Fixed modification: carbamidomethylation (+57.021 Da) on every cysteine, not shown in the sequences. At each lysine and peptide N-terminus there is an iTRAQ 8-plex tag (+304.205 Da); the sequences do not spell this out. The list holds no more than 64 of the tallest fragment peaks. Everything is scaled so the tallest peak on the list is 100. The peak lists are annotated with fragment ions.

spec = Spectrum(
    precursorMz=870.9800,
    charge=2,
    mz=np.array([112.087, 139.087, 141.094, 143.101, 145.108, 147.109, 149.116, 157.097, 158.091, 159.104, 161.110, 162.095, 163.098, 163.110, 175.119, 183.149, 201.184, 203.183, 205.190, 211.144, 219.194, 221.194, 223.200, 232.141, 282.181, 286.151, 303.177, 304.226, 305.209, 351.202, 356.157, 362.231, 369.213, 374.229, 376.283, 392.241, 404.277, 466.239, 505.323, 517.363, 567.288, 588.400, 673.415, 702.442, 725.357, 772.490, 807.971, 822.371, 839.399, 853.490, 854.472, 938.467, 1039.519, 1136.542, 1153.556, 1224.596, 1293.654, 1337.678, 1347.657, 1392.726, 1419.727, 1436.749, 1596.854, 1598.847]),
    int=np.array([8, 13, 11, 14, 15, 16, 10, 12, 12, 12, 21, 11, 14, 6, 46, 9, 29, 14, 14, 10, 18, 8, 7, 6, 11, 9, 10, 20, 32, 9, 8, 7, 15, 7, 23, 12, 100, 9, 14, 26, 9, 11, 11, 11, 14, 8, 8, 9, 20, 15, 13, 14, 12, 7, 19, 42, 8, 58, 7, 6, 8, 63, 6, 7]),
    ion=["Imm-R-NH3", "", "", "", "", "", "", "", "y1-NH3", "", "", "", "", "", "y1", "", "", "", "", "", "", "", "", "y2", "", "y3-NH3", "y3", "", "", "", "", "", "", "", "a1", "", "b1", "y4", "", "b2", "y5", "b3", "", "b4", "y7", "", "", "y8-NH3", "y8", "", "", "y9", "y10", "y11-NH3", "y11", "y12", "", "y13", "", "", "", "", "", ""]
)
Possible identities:
- VLANTVNGTTYAGR (confidence 99%)
Modified residues: only the fixed ones
Formula: C68[13C]7H125N22[15N]O24
Monoisotopic mass: 1739.9473 Da
Error: -1.1 ppm
Backbone bonds with an ion: 12 of 13
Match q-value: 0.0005
Order taken from the database: G8-T9

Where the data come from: Species sampled: Phaeodactylum tricornutum. Conditions of this sample: material: cells. Cleaved with trypsin. Data were collected on LTQ Orbitrap Velos.